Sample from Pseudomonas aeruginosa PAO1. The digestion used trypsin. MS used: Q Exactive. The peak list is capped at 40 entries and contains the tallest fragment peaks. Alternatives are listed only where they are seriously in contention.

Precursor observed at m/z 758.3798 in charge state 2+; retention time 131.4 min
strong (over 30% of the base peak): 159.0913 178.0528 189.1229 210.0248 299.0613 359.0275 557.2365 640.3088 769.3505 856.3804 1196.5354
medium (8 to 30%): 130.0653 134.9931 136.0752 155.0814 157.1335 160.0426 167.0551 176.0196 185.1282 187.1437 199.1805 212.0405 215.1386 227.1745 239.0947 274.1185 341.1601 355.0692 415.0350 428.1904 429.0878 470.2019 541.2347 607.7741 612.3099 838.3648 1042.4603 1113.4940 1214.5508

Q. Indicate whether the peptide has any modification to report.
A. Modifications to report: none.

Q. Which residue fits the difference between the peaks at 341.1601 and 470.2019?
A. Gap 129.0418: glutamate (E), residue mass 129.0426.

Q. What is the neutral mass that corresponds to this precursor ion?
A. 1514.745 Da; that is (m/z − 1.00728) times 2.

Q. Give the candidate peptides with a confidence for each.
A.
1. WGPEAVESWATLLG (high)

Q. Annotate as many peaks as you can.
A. 189.1229 y2, 341.1601 b3, 470.2019 b4, 541.2347 b5, 640.3088 b6, 769.3505 b7, 856.3804 b8, 1042.4603 b9, 1113.4940 b10, 1214.5508 b11, 838.3648 b8-H2O, 1196.5354 b11-H2O, 612.3099 a6, 155.0814 internal GP, 187.1437 internal TL-CO, 199.1805 internal LL-CO, 215.1386 internal TL, 227.1745 internal LL, 274.1185 internal SW, 159.0913 Imm-W

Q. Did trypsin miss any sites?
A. Zero missed sites.

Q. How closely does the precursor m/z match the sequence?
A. Theory gives m/z 758.3775; the error is then +3.0 ppm.

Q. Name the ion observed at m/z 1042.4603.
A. The ion b9 gives the peak at m/z 1042.4603; it corresponds to the first 9 residues (WGPEAVESW), charge 1+.

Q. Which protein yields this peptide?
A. MvaT (mvaT, Q9HW86), residues 111 to 124.